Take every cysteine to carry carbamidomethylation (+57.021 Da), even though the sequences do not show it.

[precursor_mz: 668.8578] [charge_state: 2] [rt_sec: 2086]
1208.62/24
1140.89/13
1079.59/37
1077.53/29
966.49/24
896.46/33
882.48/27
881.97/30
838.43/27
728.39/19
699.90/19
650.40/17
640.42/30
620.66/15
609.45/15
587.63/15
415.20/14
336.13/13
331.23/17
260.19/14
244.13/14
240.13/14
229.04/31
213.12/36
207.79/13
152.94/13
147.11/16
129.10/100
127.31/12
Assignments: y1 (147.11); y2 (260.19); y3 (331.23); y7 (838.43); y8 (966.49); y9 (1079.59); y10 (1208.62); b6 (728.39); b9 (1077.53); y1-H2O (129.10); b2-H2O (240.13)
Candidate peptides:
- KELQTQYDALK 0.99
PTMs: none | Molecular formula: C59H97N15O20 | Calculated mass: 1335.7034 Da | Error: -1.8 ppm | Intensity explained: 47% | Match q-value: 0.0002 | Species: Homo sapiens | Order not shown by the fragments: T5-Q6, Y7-D8

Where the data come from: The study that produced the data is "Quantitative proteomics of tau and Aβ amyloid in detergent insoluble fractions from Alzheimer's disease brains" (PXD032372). Source species: Homo sapiens. Conditions of this sample: material: frontal cortex; clinical group: Alzheimer's disease. Proteins were cut into peptides with Lys-N. Acquisition details: instrument Orbitrap Eclipse, fragmentation HCD.